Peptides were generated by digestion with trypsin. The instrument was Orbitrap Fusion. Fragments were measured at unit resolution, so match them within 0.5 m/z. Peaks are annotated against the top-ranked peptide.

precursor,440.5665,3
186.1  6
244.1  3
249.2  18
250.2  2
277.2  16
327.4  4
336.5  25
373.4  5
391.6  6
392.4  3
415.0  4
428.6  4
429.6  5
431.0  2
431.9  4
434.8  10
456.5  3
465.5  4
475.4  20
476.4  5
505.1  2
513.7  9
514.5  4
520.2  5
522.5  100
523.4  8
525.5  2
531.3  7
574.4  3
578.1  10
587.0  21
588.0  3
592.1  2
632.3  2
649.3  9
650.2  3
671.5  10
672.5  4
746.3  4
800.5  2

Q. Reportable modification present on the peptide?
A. Nope.

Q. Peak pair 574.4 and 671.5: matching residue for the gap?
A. The observed gap, 97.1, agrees with the residue mass of proline (P), 97.1.

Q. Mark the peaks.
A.
a_2	249.2
b_2	277.2
y_6^2	336.5
parent-H2O^3	434.8
y_8^2	465.5
y_4	475.4
y_4 13C	476.4
b_4	520.2
y_9^2	522.5
y_5	574.4
y_10^2	587.0
b_5-NH3	632.3
b_5	649.3
b_5 13C	650.2
y_6	671.5
y_6 13C	672.5
b_6	746.3
y_7	800.5

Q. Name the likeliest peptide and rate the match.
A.
1. FENEEPVSLKK, probability 0.99

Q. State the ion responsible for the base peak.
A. What appears at m/z 522.5 is y_9^2, namely the last 9 residues (NEEPVSLKK), charge 2+.

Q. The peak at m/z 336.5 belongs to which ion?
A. Ion y_6^2 is the peak at m/z 336.5: the last 6 residues (PVSLKK), charge 2+.

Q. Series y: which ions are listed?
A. y4, y5, y6, y7, y8, y9 and y10.

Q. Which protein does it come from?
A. Threonine synthase (B2M23_13930, A0AAC9W3S3), residues 85 to 95; it is shared, with other genes numbering 1.